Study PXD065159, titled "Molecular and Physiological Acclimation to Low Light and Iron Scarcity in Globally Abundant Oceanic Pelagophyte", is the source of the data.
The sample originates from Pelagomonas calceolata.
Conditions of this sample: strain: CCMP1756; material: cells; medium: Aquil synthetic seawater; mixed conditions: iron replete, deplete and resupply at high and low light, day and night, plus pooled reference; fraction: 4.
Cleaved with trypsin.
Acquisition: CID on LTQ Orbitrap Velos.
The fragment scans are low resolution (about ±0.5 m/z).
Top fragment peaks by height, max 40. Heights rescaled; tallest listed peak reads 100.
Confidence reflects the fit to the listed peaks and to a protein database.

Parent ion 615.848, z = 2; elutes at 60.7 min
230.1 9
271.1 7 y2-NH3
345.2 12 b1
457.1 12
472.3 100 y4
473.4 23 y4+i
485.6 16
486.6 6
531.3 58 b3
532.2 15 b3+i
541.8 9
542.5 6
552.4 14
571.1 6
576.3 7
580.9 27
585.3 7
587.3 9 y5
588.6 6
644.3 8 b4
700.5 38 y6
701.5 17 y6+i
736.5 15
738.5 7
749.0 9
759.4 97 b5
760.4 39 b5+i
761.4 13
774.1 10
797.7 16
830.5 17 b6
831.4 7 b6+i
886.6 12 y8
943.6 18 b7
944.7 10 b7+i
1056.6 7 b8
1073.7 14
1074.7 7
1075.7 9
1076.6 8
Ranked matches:
1. (tmt)-DADLDALLR	0.99
Mods: a TMT 6/10/11-plex tag on the N-terminus | Explained intensity: 68% | Bonds covered: 7 of 8 | Protein match: ADF-H domain-containing protein (PECAL_2P14090, A0A8J2WU34) | Taxon: Pelagomonas calceolata